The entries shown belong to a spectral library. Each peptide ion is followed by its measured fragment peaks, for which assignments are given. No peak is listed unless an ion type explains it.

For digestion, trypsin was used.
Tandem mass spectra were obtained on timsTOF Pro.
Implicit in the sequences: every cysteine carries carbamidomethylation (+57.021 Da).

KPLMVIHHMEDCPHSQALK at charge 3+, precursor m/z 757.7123
pic 546.3232 / 1.1 = y(5)
pic 658.2897 / 2.1 = y(11)++
pic 751.7059 / 1.5 = precursor-H2O+++
pic 780.4348 / 2.7 = y(7)
pic 819.4872 / 4.0 = b(7)
pic 940.4656 / 1.6 = y(8)
pic 1452.6351 / 9.2 = y(12)
pic 1491.6854 / 3.0 = b(12)
pic 1589.6948 / 3.9 = y(13)
pic 1702.7744 / 3.4 = y(14)
pic 1932.8759 / 5.4 = y(16)
pic 2045.9659 / 6.3 = y(17)
pic 2143.0188 / 33.0 = y(18)
pic 2271.1143 / 100.0 = precursor
Confidence: confident, 99%

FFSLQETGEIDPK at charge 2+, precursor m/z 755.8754
pic 244.1631 / 31.7 = y(2)
pic 267.1471 / 42.0 = a(2)
pic 288.1153 / 3.7 = internal-ETG
pic 295.1419 / 26.0 = b(2)
pic 329.1788 / 5.2 = internal-SLQ
pic 359.1884 / 14.8 = y(3)
pic 364.1638 / 42.5 = b(3)-H2O
pic 382.1743 / 47.1 = b(3)
pic 415.1790 / 7.4 = internal-GEID
pic 458.2246 / 4.9 = internal-SLQE
pic 472.2752 / 16.9 = y(4)
pic 477.2518 / 17.0 = b(4)-H2O
pic 601.3156 / 6.1 = y(5)
pic 605.2975 / 6.3 = b(5)-H2O
pic 623.3173 / 11.5 = b(5)
pic 658.3382 / 54.8 = y(6)
pic 734.3495 / 10.4 = b(6)-H2O
pic 741.3766 / 4.8 = y(7)-H2O
pic 752.3665 / 6.8 = b(6)
pic 759.3835 / 69.5 = y(7)
pic 870.4098 / 8.4 = y(8)-H2O
pic 888.4276 / 100.0 = y(8)
pic 998.4802 / 8.0 = y(9)-H2O
pic 999.4620 / 39.1 = y(9)-NH3
pic 1016.4833 / 98.4 = y(9)
pic 1021.4614 / 4.1 = b(9)-H2O
pic 1129.5691 / 31.2 = y(10)
pic 1198.5789 / 13.7 = y(11)-H2O
pic 1216.6025 / 73.1 = y(11)
pic 1345.6470 / 5.7 = y(12)-H2O
Confidence: confident, 99%

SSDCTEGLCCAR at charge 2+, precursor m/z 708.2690
pic 272.0823 / 5.1 = b(3)-H2O
pic 290.0995 / 5.2 = b(3)
pic 533.1623 / 12.3 = b(5)-H2O
pic 551.1736 / 6.7 = b(5)
pic 566.2156 / 52.5 = y(4)
pic 662.2011 / 8.5 = b(6)-H2O
pic 679.2963 / 19.6 = y(5)
pic 680.2145 / 5.5 = b(6)
pic 736.3157 / 100.0 = y(6)
pic 865.3649 / 71.2 = y(7)
pic 948.4119 / 5.3 = y(8)-H2O
pic 966.4106 / 67.2 = y(8)
pic 1126.4373 / 9.3 = y(9)
pic 1241.4788 / 9.7 = y(10)
Confidence: confident, 99%

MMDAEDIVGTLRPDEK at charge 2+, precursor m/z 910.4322
pic 431.1386 / 1.2 = b(4)-H2O
pic 488.2284 / 1.3 = y(4)
pic 644.3336 / 2.1 = y(5)
pic 693.2218 / 7.1 = b(6)
pic 779.3937 / 1.4 = y(14)++
pic 806.2906 / 1.1 = b(7)
pic 858.4670 / 5.5 = y(7)
pic 901.9110 / 1.1 = precursor-NH3++
pic 915.4865 / 7.6 = y(8)
pic 1014.5453 / 4.1 = y(9)
pic 1242.6613 / 1.6 = y(11)
pic 1371.7167 / 1.3 = y(12)
pic 1442.7424 / 5.1 = y(13)
pic 1819.8555 / 100.0 = precursor
Confidence: confident, 99%

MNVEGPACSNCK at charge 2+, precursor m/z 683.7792
pic 228.0767 / 6.3 = b(2)-H2O
pic 246.0903 / 27.2 = b(2)
pic 418.6762 / 5.8 = y(7)++
pic 447.1779 / 7.8 = y(8)++
pic 491.1924 / 5.3 = y(4)-NH3
pic 508.2210 / 7.0 = y(4)
pic 651.2250 / 9.4 = y(5)-NH3
pic 668.2463 / 38.4 = y(5)
pic 739.2867 / 6.7 = y(6)
pic 836.3332 / 84.0 = y(7)
pic 893.3572 / 100.0 = y(8)
pic 1004.3923 / 8.5 = y(9)-H2O
pic 1005.3971 / 8.7 = y(9)-H2O 13C
pic 1022.3972 / 46.7 = y(9)
pic 1121.4672 / 23.6 = y(10)
Confidence: confident, 99%

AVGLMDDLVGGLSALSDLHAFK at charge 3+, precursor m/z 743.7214
pic 228.1360 / 7.8 = b(3)
pic 302.1516 / 8.5 = internal-GLM
pic 362.1008 / 12.2 = internal-MDD
pic 365.2179 / 16.2 = y(3)
pic 472.2570 / 9.0 = b(5)
pic 475.1856 / 15.6 = internal-LMDD
pic 544.7897 / 14.0 = y(10)++
pic 615.3691 / 29.7 = y(5)
pic 620.8377 / 8.1 = y(12)-H2O++
pic 658.3535 / 32.0 = y(13)++
pic 730.3799 / 20.9 = y(6)
pic 815.3916 / 19.9 = b(8)
pic 817.4172 / 100.0 = y(7)
pic 914.4803 / 9.7 = b(9)
pic 930.5049 / 49.5 = y(8)
pic 936.4800 / 9.1 = y(18)-NH3++
pic 1001.5371 / 36.5 = y(9)
pic 1088.5784 / 49.9 = y(10)
pic 1315.7026 / 66.7 = y(13)
pic 1757.8955 / 30.5 = y(17)
pic 1888.9393 / 75.4 = y(18)
Confidence: confident, 99%